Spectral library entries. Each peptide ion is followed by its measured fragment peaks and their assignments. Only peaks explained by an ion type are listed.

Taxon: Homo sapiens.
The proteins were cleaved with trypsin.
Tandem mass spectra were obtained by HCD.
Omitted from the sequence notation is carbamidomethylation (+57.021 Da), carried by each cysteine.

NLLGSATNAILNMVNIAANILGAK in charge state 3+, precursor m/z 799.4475
104.053 22 Imm-M
129.102 14 y1-H2O+
147.113 18 y1+
200.139 97 a2+
228.134 82 b2+
275.172 25 y3+
341.219 47 b3+
388.254 19 y4+
615.379 16 y6+
686.420 50 y7+
757.456 100 y8+
825.413 14 b9-NH3+
842.431 31 b9+
870.543 25 y9+
938.489 8 b10-NH3+
955.513 25 b10+
984.581 80 y10+
1083.654 37 y11+
1182.635 13 b12+
1214.671 6 y12+
1328.739 12 y13+
Estimated probability: 0.99

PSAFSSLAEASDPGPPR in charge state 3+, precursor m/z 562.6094
155.082 8 int PG
157.097 3 a2+
173.092 5 int AE-CO
173.129 6 int SL-CO
175.119 8 y1+
185.092 8 b2+
201.087 9 int AE
201.123 4 int SL
213.087 2 int DP
238.119 7 b3-H2O+
256.129 8 b3+
262.153 16 y5++
272.171 2 y2+
352.198 9 y3-NH3+
369.225 9 y3+
375.203 4 a4+
403.197 6 b4+
426.246 15 y4+
472.220 2 b5-H2O+
490.230 4 b5+
506.273 5 y5-NH3+
523.299 100 y5+
559.251 10 b6-H2O+
577.263 6 b6+
638.325 3 y6+
662.352 5 a7+
672.335 5 b7-H2O+
690.348 3 b7+
725.357 5 y7+
761.385 3 b8+
796.394 6 y8+
925.437 4 y9+
996.475 4 y10+
Estimated probability: 0.99

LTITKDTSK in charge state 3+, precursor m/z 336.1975
129.103 55 y1-H2O+
130.086 18 y1-NH3+
147.113 22 y1+
187.144 100 a2+
197.129 7 b2-H2O+
215.139 20 b2+
230.150 8 int TK
234.144 7 y2+
340.185 10 y6++
396.729 8 y7++
447.251 9 y8++
450.219 16 y4+
560.301 5 y5-H2O+
578.317 13 y5+
661.352 11 y6-H2O+
679.363 52 y6+
Estimated probability: 0.99

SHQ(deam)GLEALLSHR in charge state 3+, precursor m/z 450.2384
110.072 10 Imm-H
175.120 41 y1+
197.104 6 a2+
200.110 6 y3++
225.099 40 b2+
256.651 12 y4++
312.179 13 y2+
313.191 6 y5++
327.149 4 b6++
348.713 4 y6++
354.142 12 b3+
382.183 6 y3-NH3+
399.211 95 y3+
411.162 14 b4+
494.285 5 y4-H2O+
495.271 6 y4-NH3+
496.256 10 a5+
512.296 100 y4+
524.248 23 b5+
625.381 27 y5+
635.278 5 b6-H2O+
653.290 36 b6+
706.318 9 b7-H2O+
724.327 62 b7+
825.457 6 y7+
837.414 15 b8+
Estimated probability: 0.99